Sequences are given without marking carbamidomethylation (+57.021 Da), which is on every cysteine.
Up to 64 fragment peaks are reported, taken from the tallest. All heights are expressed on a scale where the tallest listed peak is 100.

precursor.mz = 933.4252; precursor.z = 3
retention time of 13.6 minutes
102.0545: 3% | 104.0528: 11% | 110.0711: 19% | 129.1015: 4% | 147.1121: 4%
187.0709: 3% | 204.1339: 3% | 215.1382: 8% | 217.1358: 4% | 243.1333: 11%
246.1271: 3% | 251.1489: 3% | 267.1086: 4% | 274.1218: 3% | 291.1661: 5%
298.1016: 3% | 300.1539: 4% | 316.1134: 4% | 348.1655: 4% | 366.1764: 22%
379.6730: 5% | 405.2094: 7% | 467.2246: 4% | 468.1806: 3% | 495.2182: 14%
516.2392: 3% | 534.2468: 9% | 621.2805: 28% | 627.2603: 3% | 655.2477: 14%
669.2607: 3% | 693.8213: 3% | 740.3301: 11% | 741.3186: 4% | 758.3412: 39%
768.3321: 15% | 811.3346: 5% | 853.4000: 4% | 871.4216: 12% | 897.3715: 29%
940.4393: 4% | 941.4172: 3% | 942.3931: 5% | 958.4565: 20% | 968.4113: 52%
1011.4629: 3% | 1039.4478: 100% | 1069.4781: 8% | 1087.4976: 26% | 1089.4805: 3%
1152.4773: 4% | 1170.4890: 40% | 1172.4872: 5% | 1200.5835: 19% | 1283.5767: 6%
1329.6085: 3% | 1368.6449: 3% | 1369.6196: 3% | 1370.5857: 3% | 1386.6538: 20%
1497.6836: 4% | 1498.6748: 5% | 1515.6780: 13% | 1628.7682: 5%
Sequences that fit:
1. DLHECLEAAMIEGEIESLHSENSGK [confident]
Modifications: only the fixed ones; Formula: C115H184N32O45S2; Calculated mass: 2797.2535 Da; Precursor mass error: +0.1 ppm; Cleavages seen: 22 of 24; Precursor neutral mass: 2797.254 Da; Order not shown by the fragments: D1-H3
Marked peaks: 1039.45 b9, 968.41 b8, 1170.49 b10, 758.34 y7, 897.37 b7, 621.28 y6, 1087.50 y10, 366.18 b3, 1386.65 y13, 958.46 y9, 1200.58 y11, 110.07 imm. H, 768.33 b6, 495.22 b4, 655.25 b5, 1515.68 y14, 871.42 y8, 740.33 y7-18, 104.05 imm. M, 243.13 int. LE, 534.25 y5, 1069.48 y10-18, 215.14 int. LE-28, 405.21 y4, 1283.58 b11, 291.17 y3, 1628.77 y15, 379.67 y7^2, 1498.67 y14-17, 316.11 int. EGE, 348.17 b3-18, 741.32 y7-17, 1152.48 b10-18, 267.11 int. HE, 467.22 a4, 147.11 y1, 300.15 int. IEG, 129.10 y1-18, 940.44 y9-18, 1497.68 y14-18, 1368.64 y13-18, 251.15 int. LH, 274.12 int. CL, 187.07 int. EG, 1329.61 y12, 102.05 imm. E, 516.24 y5-18, 204.13 y2, 1369.62 y13-17, 693.82 y13^2, 1089.48 b19^2, 298.10 int. EGE-18, 468.18 int. HSEN, 246.13 int. CL-28

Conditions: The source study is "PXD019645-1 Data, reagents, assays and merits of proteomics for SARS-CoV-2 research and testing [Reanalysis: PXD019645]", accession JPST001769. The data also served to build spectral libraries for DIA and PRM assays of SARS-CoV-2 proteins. The protease here was trypsin. The instrument was Orbitrap Fusion Lumos.